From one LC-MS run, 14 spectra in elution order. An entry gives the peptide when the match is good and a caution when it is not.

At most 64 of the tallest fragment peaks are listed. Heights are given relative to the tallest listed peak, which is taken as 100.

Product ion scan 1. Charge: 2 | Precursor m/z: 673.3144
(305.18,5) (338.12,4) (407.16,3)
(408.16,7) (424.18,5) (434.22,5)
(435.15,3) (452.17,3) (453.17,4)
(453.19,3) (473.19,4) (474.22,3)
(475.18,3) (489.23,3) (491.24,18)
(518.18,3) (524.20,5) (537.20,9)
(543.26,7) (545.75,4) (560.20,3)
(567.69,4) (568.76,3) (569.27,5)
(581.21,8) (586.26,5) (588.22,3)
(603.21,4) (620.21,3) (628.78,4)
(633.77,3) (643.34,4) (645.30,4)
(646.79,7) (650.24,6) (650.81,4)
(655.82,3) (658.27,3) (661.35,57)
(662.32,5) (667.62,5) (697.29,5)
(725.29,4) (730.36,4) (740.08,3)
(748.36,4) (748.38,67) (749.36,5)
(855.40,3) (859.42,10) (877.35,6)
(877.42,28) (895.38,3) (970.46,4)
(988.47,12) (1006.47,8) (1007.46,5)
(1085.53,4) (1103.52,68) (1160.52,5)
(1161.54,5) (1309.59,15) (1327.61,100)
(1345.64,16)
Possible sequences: no peptide assigned
Measured neutral mass: 1344.614 Da

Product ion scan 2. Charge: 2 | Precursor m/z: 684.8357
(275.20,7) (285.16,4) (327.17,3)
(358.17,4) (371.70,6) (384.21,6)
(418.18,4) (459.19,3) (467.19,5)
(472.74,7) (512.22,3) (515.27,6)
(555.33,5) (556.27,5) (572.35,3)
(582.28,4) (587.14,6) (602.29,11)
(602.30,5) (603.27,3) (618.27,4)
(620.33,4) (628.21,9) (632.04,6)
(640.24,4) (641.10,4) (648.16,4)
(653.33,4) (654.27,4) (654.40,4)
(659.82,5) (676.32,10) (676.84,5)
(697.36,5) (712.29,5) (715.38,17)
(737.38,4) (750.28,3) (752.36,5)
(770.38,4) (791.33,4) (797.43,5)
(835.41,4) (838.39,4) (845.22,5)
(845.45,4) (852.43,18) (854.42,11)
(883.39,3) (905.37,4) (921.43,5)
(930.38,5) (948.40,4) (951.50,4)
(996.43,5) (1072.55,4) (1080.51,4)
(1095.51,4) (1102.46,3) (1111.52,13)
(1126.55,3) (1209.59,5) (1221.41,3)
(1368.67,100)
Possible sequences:
- (+57.02)-LSC(+57.02)VHISPENR (70%)
- other (30%)
Measured neutral mass: 1367.657 Da
Peaks accounted for:
1368.67,p
852.43,y7
715.38,y6
1111.52,y9
602.29,y5
854.42,b7
676.32,p-NH3++
515.27,y4
697.36,y6-H2O
556.27,y9++
1080.51,b9
835.41,y7-NH3
951.50,y8
418.18,b3

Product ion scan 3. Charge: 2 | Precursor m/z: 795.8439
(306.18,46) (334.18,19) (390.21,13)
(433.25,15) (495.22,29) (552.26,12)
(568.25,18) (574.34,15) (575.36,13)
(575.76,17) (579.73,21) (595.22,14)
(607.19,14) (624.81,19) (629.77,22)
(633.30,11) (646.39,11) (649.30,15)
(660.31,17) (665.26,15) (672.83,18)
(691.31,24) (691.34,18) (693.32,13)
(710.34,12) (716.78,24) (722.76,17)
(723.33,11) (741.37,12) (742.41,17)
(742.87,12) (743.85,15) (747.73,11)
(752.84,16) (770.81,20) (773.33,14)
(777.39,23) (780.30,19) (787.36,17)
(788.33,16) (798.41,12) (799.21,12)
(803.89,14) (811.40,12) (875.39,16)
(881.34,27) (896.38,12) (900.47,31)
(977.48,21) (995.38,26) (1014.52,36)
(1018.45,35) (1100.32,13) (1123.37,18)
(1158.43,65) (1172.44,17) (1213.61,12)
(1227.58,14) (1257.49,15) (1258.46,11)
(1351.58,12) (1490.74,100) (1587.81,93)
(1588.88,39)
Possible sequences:
- (+57.02)-LYVYNTDTDNC(+57.02)R (70%)
- other (30%)
Measured neutral mass: 1589.673 Da
Peaks accounted for:
1158.43,y9
306.18,a2
881.34,y7
995.38,y8
579.73,y9++
780.30,y6
334.18,b2
665.26,y5
433.25,b3
693.32,b5-NH3
710.34,b5
811.40,b6

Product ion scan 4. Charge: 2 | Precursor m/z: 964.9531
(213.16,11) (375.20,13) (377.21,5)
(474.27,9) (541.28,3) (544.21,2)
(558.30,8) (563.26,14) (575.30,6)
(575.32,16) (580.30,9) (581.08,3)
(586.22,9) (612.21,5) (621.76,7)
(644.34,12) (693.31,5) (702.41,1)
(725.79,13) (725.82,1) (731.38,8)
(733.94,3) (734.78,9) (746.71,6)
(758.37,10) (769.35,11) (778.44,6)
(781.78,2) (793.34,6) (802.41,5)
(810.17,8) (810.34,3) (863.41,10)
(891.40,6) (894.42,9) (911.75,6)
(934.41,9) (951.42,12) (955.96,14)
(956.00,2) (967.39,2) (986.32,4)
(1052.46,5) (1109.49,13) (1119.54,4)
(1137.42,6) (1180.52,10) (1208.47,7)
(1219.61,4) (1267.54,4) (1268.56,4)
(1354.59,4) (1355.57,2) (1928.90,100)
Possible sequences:
- (+57.02)-FGIVTSSAGTGTTEDTEAK (70%)
- other (30%)
Measured neutral mass: 1927.892 Da
Peaks accounted for:
1928.90,p
575.32,b5
563.26,y5
955.96,p-H2O++
1109.49,y11
375.20,b3
644.34,b6-H2O
951.42,y9
769.35,y16-NH3++
1180.52,y12
894.42,y8
474.27,b4
934.41,y9-NH3
731.38,b7-H2O
793.34,y7
802.41,b8-H2O
1052.46,y10
1219.61,b13-H2O
1354.59,y14
1267.54,y13

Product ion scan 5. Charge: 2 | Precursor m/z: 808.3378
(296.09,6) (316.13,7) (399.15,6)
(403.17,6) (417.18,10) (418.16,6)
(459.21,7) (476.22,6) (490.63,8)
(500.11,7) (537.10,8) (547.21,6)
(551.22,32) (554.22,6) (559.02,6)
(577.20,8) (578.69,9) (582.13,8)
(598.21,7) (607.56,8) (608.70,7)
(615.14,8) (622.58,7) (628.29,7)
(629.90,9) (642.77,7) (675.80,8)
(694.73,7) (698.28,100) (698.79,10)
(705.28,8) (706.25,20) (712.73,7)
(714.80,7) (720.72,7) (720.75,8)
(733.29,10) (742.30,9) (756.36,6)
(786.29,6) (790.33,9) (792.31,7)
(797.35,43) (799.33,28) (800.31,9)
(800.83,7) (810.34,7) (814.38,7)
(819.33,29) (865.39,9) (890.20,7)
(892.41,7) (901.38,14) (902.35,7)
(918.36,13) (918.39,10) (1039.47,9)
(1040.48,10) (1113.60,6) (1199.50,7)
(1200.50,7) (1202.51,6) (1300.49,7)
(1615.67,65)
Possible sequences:
- (+57.02)-GSNTC(+57.02)ELVFEDC(+57.02)K (70%)
- other (30%)
Measured neutral mass: 1614.661 Da
Peaks accounted for:
698.28,y5
1615.67,p
797.35,y6
551.22,y4
819.33,b7
799.33,p-H2O++
706.25,b6
901.38,b8-NH3
417.18,b4
698.79,y11-H2O++
918.39,b8
1039.47,y8
577.20,b5
892.41,y7-H2O
1200.50,y9 13C
1199.50,y9
316.13,b3

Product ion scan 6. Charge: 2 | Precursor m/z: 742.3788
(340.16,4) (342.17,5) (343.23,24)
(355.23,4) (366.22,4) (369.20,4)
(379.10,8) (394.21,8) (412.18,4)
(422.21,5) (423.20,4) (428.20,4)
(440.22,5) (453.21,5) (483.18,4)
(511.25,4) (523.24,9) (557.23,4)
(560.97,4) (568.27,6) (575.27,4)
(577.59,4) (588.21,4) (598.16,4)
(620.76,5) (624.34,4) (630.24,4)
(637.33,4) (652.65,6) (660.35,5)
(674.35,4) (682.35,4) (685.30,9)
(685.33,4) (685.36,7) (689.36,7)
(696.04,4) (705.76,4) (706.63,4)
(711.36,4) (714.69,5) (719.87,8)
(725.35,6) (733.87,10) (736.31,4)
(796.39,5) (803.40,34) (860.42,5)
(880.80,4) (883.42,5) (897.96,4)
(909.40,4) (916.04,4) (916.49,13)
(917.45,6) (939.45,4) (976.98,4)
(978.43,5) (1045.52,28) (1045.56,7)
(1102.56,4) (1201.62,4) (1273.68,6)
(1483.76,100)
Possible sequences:
- (+57.02)-GPAGVELNSMQPVK (85%)
- other (15%)
Elemental formula: C63H106N18O21S
Cleavages seen: 8 of 13
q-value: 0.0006
Measured neutral mass: 1482.743 Da
Peaks accounted for:
1483.76,p
803.40,y7
1045.52,y9
343.23,y3
916.49,y8
685.36,y13++
689.36,y6
568.27,b6
1201.62,y11
340.16,b4

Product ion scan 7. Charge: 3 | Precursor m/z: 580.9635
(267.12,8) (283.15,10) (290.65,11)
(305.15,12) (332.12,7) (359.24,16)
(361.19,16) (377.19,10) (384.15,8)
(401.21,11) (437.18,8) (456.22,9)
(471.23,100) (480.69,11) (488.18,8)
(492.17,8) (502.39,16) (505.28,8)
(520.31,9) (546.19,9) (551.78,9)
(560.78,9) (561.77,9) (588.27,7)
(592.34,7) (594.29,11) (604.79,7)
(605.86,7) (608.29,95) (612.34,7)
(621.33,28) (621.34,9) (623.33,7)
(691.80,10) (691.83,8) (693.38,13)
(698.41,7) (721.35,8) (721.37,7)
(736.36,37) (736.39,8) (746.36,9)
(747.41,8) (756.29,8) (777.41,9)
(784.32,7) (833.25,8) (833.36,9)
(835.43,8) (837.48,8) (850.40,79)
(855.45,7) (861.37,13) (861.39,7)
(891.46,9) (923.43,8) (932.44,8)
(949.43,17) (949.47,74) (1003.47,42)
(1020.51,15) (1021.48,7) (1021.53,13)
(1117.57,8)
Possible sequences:
- (+57.02)-RGEAHLAVNDFDLAR (60%)
- RGE(+57.02)AHLAVNDFDLAR (5%)
- other (35%)
Measured neutral mass: 1739.869 Da
Peaks accounted for for the first candidate:
471.23,b4
608.29,b5
850.40,y7
949.47,y8
1003.47,y9-NH3
736.36,y6
359.24,y3
361.19,b6++
1020.51,y9
693.38,a6
560.78,b10++
621.34,y5
551.78,b10-H2O++
833.36,y7-NH3
492.17,internal-NDFD
691.83,b12++
932.44,y8-NH3
721.37,b6

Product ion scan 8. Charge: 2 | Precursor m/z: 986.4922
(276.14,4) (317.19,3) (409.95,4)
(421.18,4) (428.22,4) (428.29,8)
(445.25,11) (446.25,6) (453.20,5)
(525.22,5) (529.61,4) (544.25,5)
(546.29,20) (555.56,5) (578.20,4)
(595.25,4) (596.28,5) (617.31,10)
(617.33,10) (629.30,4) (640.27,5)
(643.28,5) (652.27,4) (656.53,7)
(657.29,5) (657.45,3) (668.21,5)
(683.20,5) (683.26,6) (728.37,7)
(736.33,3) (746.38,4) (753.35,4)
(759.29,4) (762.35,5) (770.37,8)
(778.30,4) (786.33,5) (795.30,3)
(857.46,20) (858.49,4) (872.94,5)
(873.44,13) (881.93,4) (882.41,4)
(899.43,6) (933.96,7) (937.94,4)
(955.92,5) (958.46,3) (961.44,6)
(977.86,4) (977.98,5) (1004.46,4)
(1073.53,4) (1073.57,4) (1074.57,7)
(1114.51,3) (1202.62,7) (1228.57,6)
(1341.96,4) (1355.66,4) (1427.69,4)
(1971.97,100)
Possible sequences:
- (+57.02)-GINSNNLESQLQATQAAR (65%)
- other (35%)
Measured neutral mass: 1970.970 Da
Peaks accounted for:
1971.97,p
546.29,y5
445.25,y4
617.33,y6
770.37,b7
728.37,y7-NH3
1202.62,y11
899.43,b8
977.98,p-NH3++
872.94,y16++
657.29,b6
640.27,b6-NH3
858.49,y8
1355.66,b12
629.30,a6
428.22,y4-NH3
1073.57,y10
882.41,b8-NH3
753.35,b7-NH3
1114.51,b10
317.19,y3

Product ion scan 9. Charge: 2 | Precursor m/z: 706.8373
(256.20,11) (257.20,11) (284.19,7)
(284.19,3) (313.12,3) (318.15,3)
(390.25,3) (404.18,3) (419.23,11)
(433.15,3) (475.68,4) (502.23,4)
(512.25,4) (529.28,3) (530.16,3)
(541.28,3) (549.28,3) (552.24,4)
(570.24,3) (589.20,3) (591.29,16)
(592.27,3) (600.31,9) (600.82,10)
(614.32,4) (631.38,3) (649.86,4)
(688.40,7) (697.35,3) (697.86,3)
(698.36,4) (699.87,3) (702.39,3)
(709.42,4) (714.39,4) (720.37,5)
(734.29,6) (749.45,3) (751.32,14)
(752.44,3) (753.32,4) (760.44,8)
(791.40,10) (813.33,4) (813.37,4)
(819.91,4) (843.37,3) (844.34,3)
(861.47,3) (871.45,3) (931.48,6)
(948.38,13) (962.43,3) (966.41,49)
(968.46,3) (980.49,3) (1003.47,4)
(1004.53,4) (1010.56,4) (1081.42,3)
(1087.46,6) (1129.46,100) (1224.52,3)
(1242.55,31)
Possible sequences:
- (+57.02)-ILYSQC(+57.02)GDLMR (85%)
- other (15%)
Elemental formula: C59H97N17O19S2
Cleavages seen: 6 of 10
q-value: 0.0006
Measured neutral mass: 1411.660 Da
Peaks accounted for:
1129.46,y9
966.41,y8
1242.55,y10
591.29,y5
751.32,y6
419.23,y3
256.20,a2
734.29,y6-NH3
284.19,b2
1224.52,y10-H2O

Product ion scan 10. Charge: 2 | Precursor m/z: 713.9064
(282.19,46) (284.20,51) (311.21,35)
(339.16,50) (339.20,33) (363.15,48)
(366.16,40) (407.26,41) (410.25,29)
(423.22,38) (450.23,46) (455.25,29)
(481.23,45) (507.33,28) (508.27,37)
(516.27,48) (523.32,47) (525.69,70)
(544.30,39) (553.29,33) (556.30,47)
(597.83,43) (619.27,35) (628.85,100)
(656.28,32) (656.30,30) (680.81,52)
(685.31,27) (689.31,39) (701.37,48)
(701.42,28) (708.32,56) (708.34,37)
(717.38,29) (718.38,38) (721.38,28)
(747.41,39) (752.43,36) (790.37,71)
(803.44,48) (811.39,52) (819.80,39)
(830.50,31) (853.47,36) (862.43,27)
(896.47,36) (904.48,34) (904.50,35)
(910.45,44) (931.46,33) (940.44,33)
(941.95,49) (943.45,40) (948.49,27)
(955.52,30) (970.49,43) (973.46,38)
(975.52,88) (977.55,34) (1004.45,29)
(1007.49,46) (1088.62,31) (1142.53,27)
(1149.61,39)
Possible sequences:
- LGPALATGNVVVM(+57.02)K (35%)
- other (65%)
Measured neutral mass: 1425.798 Da
Peaks accounted for:
628.85,y12++
975.52,y9
516.27,y4-NH3
803.44,y7
523.32,b6
311.21,a4
904.50,y8
339.20,b4
1088.62,y10

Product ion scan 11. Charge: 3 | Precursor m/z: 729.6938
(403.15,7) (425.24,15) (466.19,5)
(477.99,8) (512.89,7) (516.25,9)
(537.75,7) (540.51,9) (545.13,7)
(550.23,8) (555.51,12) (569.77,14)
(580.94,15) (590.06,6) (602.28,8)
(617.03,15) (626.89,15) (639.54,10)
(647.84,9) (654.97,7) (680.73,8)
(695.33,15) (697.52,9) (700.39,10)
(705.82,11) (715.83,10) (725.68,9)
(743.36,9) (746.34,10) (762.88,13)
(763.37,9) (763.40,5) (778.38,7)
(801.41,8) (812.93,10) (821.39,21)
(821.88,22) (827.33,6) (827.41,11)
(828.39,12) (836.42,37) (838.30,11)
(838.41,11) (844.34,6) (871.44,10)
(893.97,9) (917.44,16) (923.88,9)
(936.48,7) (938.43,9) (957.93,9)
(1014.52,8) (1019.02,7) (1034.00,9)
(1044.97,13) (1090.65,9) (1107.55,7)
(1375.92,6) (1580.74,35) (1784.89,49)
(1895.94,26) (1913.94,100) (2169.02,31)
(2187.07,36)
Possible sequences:
- C(+57.02)LELFTELAED(+57.02)KENYKK (10%)
- C(+57.02)LELFTELAEDKE(+57.02)NYKK (10%)
- C(+57.02)LELFTELAE(+57.02)DKENYKK (10%)
- C(+57.02)LELFTELAEDK(+57.02)ENYKK (5%)
- other (65%)
Measured neutral mass: 2186.060 Da
Peaks accounted for for the first candidate:
1913.94,y15
1784.89,y14
836.42,y13++
2187.07,p
1895.94,y15-H2O
762.88,y12++
827.41,y13-H2O++
647.84,y10++
516.25,b4

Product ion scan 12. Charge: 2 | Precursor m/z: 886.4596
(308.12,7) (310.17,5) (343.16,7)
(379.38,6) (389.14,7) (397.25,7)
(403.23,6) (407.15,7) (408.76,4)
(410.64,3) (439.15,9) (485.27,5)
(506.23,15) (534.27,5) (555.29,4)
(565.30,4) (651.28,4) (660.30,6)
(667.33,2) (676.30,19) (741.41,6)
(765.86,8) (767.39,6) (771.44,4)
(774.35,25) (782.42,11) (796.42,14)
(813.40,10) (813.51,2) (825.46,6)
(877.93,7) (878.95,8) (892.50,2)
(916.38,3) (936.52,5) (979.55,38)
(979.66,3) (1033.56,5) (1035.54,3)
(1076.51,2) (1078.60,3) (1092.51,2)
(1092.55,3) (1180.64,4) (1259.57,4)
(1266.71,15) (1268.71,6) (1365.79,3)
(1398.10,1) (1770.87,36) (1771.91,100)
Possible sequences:
- (+57.02)-DYAVSTVPVADSLHLK (30%)
- D(+57.02)YAVSTVPVADSLHLK (5%)
- other (65%)
Measured neutral mass: 1770.905 Da
Peaks accounted for for the first candidate:
1771.91,p
979.55,y9
676.30,b6-H2O
506.23,b4
1266.71,y12
813.40,b15++
308.12,a2
407.15,b3
389.14,b3-H2O
397.25,y3
877.93,p-NH3++
1365.79,y13
1078.60,y10

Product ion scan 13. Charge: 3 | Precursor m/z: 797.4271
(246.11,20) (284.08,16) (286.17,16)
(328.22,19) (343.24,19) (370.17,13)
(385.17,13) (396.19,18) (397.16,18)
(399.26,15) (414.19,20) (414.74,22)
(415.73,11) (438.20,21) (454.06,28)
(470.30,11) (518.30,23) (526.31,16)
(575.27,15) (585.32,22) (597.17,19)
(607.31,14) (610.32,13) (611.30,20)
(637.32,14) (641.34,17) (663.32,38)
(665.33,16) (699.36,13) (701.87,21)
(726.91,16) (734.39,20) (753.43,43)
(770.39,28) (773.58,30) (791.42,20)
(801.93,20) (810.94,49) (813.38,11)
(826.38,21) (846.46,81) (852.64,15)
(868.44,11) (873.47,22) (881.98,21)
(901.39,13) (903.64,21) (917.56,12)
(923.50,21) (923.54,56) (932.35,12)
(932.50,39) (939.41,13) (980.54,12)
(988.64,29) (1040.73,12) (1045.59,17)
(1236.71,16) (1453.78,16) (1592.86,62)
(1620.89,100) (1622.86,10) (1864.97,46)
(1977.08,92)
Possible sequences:
- QD(+57.02)LLTAAPASEIAEGLNLHTIR (30%)
- other (70%)
Measured neutral mass: 2389.259 Da
Peaks accounted for:
1620.89,y15
1977.08,y19
846.46,y16++
923.54,y8
810.94,y15++
1864.97,b18
753.43,y6
932.50,y18++
770.39,b7
873.47,y17-NH3++
881.98,y17++
923.50,y18-H2O++
801.93,y15-H2O++
611.30,b5-NH3
791.42,p-H2O+++
397.16,b3-NH3
396.19,b3-H2O
1045.59,y20++
1236.71,y11
526.31,y4
610.32,b5-H2O
385.17,internal-PASE
699.36,b6
980.54,y19-NH3++

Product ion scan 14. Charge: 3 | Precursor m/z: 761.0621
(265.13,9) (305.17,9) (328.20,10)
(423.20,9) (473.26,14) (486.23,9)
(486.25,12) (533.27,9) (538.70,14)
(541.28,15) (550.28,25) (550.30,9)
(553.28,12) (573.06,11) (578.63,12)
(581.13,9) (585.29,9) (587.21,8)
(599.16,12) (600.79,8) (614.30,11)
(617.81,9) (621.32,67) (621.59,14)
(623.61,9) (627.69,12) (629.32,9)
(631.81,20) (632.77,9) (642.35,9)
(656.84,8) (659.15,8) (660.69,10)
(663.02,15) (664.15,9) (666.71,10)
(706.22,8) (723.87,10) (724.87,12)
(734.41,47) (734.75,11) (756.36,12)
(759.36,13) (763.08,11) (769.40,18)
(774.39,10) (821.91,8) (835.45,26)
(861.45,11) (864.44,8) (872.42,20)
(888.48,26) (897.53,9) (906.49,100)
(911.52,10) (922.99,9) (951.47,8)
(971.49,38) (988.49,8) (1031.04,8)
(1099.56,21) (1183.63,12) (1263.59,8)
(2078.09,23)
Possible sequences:
- TTSFQH(+57.02)LVQYLATIAGTSGTK (50%)
- (+57.02)-TTSFQHLVQYLATIAGTSGTK (25%)
- other (25%)
Measured neutral mass: 2280.164 Da
Peaks accounted for for the first candidate:
906.49,y10
621.32,y7
734.41,y8
971.49,b8
835.45,y9
888.48,y10-H2O
550.28,y6
1099.56,b9
872.42,b7
631.81,b10++
541.28,b9-H2O++
486.25,b8++
723.87,b12++
774.39,b13++
922.99,y17++
1031.04,y19-H2O++

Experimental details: Species sampled: Mus musculus. Experimental condition: method: nanoLC-MS/MS, timsTOF Pro. Protein cleavage by trypsin.